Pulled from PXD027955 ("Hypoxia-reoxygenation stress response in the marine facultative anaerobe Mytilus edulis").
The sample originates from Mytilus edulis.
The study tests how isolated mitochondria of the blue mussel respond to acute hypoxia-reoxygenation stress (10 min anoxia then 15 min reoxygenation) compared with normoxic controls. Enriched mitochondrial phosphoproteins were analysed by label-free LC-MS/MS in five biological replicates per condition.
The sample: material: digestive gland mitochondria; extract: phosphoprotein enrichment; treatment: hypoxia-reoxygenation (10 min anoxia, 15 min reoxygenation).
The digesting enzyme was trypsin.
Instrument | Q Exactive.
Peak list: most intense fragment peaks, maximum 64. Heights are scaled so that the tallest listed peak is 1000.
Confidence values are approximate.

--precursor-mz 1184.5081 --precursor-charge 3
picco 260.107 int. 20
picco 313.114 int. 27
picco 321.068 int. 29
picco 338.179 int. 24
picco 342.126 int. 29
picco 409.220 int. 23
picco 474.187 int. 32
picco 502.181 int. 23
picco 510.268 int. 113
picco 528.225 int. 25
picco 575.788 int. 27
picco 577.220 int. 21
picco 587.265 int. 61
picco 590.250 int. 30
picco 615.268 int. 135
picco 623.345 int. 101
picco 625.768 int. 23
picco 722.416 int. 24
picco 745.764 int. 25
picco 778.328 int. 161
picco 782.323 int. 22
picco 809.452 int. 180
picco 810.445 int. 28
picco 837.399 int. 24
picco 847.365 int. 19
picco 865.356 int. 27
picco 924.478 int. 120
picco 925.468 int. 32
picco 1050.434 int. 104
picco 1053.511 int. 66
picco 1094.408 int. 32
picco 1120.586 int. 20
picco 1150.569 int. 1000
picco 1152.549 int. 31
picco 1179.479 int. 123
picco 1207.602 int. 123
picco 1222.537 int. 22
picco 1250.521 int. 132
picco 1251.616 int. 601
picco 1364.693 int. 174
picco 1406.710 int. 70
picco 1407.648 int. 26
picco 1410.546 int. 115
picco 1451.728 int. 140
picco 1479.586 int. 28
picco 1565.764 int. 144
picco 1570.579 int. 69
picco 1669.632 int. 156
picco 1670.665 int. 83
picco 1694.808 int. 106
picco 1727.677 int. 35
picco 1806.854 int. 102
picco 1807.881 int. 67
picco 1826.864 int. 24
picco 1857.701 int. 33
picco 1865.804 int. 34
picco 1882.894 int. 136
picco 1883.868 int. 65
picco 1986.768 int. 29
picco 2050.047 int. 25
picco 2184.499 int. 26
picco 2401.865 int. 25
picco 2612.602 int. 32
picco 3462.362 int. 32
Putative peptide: GFC[+57.0215]HLYSGQEAC[+57.0215]C[+57.0215]VGMENSITPEDSVITAYR
P(correct): 90%
Competing matches: n/a
PTMs: carbamidomethylation on C3, carbamidomethylation on C12 and carbamidomethylation on C13
Organism: Mytilus edulis
Observed mass: 3550.502 Da
Peak identities:
picco 260.107 int. 20 [internal C[+57.0215]V]
picco 313.114 int. 27 [?]
picco 321.068 int. 29 [internal C[+57.0215]C[+57.0215]]
picco 338.179 int. 24 [y2]
picco 342.126 int. 29 [internal PED]
picco 409.220 int. 23 [y3]
picco 474.187 int. 32 [a4]
picco 502.181 int. 23 [b4]
picco 510.268 int. 113 [y4]
picco 528.225 int. 25 [internal PEDSV]
picco 575.788 int. 27 [y10(2+)]
picco 577.220 int. 21 [?]
picco 587.265 int. 61 [?]
picco 590.250 int. 30 [b10(2+)]
picco 615.268 int. 135 [b5]
picco 623.345 int. 101 [y5]
picco 625.768 int. 23 [b11(2+)]
picco 722.416 int. 24 [y6]
picco 745.764 int. 25 [?]
picco 778.328 int. 161 [b6]
picco 782.323 int. 22 [?]
picco 809.452 int. 180 [y7]
picco 810.445 int. 28 [?]
picco 837.399 int. 24 [?]
picco 847.365 int. 19 [b7-18]
picco 865.356 int. 27 [b7]
picco 924.478 int. 120 [y8]
picco 925.468 int. 32 [?]
picco 1050.434 int. 104 [b9]
picco 1053.511 int. 66 [y9]
picco 1094.408 int. 32 [b19(2+)]
picco 1120.586 int. 20 [?]
picco 1150.569 int. 1000 [y10]
picco 1152.549 int. 31 [?]
picco 1179.479 int. 123 [b10]
picco 1207.602 int. 123 [?]
picco 1222.537 int. 22 [?]
picco 1250.521 int. 132 [b11]
picco 1251.616 int. 601 [y11]
picco 1364.693 int. 174 [y12]
picco 1406.710 int. 70 [?]
picco 1407.648 int. 26 [?]
picco 1410.546 int. 115 [b12]
picco 1451.728 int. 140 [y13]
picco 1479.586 int. 28 [?]
picco 1565.764 int. 144 [y14]
picco 1570.579 int. 69 [b13]
picco 1669.632 int. 156 [b14]
picco 1670.665 int. 83 [?]
picco 1694.808 int. 106 [y15]
picco 1727.677 int. 35 [?]
picco 1806.854 int. 102 [?]
picco 1807.881 int. 67 [?]
picco 1826.864 int. 24 [?]
picco 1857.701 int. 33 [b16]
picco 1865.804 int. 34 [?]
picco 1882.894 int. 136 [y17]
picco 1883.868 int. 65 [?]
picco 1986.768 int. 29 [b17]
picco 2050.047 int. 25 [?]
picco 2184.499 int. 26 [?]
picco 2401.865 int. 25 [?]
picco 2612.602 int. 32 [?]
picco 3462.362 int. 32 [?]